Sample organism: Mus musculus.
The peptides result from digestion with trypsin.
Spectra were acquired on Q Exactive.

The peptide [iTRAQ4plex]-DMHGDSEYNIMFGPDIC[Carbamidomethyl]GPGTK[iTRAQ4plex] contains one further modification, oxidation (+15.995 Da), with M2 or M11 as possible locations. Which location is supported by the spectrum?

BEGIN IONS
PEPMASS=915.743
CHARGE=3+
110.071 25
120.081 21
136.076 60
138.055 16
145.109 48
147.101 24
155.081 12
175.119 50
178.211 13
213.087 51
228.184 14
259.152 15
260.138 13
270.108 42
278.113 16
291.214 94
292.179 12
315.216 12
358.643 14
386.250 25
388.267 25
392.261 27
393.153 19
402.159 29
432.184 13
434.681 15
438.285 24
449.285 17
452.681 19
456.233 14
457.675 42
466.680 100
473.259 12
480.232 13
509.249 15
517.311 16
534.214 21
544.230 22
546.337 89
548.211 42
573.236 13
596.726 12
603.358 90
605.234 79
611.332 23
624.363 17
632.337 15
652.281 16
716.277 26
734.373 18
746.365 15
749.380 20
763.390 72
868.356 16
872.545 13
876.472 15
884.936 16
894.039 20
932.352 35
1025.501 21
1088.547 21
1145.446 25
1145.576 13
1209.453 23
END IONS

Modification at M2 explains b7 2+ at 466.680, b8 2+ at 548.211 and b9 2+ at 605.234; modification at M11 does not. Assigned site M2: [iTRAQ4plex]-DM[Oxidation]HGDSEYNIMFGPDIC[Carbamidomethyl]GPGTK[iTRAQ4plex].

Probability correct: 99%
Assignments: 291.21 (y1), 392.26 (y2), 449.29 (y3), 546.34 (y4), 603.36 (y5), 763.39 (y6), 876.47 (y7), 1088.55 (y9), 1145.58 (y10), 260.14 (b1), 544.23 (b3), 716.28 (b5), 358.64 (b5 2+), 402.16 (b6 2+), 932.35 (b7), 466.68 (b7 2+), 548.21 (b8 2+), 1209.45 (b9), 605.23 (b9 2+), 746.37 (y6-NH3), 480.23 (b3-CH4SO), 652.28 (b5-CH4SO), 393.15 (b6-H2O 2+), 868.36 (b7-CH4SO), 457.68 (b7-H2O 2+), 596.73 (b9-NH3 2+), 155.08 (int. GP), 213.09 (int. PD), 270.11 (int. GPD), 278.11 (int. YN), 110.07 (H immonium), 120.08 (F immonium), 136.08 (Y immonium), 145.11 (tag ion)